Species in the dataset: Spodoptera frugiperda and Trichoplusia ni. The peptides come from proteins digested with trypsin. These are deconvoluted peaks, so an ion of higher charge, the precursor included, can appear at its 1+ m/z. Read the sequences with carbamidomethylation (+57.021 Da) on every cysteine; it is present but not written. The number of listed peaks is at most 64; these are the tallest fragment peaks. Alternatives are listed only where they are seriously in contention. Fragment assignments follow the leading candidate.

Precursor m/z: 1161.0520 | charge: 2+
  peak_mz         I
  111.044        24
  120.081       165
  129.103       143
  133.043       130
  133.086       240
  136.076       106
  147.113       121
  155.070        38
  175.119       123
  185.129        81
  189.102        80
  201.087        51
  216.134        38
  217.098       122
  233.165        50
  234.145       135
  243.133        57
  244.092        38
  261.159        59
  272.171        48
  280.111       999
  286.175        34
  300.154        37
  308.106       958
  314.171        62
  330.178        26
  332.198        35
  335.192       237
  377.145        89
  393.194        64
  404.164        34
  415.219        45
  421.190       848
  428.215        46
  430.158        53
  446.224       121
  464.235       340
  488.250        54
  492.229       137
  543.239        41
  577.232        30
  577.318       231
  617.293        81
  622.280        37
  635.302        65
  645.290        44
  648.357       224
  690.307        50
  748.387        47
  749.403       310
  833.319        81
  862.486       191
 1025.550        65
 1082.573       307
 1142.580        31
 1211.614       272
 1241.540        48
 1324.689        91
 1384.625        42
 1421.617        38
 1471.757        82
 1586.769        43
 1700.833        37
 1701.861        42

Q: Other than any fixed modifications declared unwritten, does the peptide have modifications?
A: Negative.

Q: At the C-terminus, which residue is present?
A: It is lysine (K).

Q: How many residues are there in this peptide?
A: Residue count: 20.

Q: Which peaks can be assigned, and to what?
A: y1 +K = 147.113 | y2 +S = 234.145 | y3 +T = 335.192 | y4 +E = 464.235 | y5 +I = 577.318 | y6 +A = 648.357 | y7 +T = 749.403 | y8 +L = 862.486 | y9 +Y = 1025.550 | y10 +G = 1082.573 | y11 +E = 1211.614 | y12 +I = 1324.689 | y13 +F = 1471.757 | y15 +ND = 1700.833 | b2 +CF = 308.106 | b3 +L = 421.190 | b4 +A = 492.229 | y1-H2O = 129.103 | y2-H2O = 216.134 | y4-H2O = 446.224 | b7-NH3 = 833.319 | a1 = 133.043 | a2 = 280.111 | a3 = 393.194 | LA internal = 185.129 | AE internal = 201.087 | FL-CO internal = 233.165 | IE internal = 243.133 | EN internal = 244.092 | FL internal = 261.159 | LTA internal = 286.175 | IEG internal = 300.154 | LAE internal = 314.171 | FLA internal = 332.198 | NDF internal = 377.145 | TAIE internal = 415.219 | LAEN internal = 428.215 | AEND internal = 430.158 | Imm-F = 120.081 | Imm-Y = 136.076

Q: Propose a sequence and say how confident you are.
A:
1. CFLAENDFIEGYLTAIETSK 0.99

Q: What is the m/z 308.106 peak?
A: Peak m/z 308.106 -> b2: the first 2 residues (CF), charge 1+.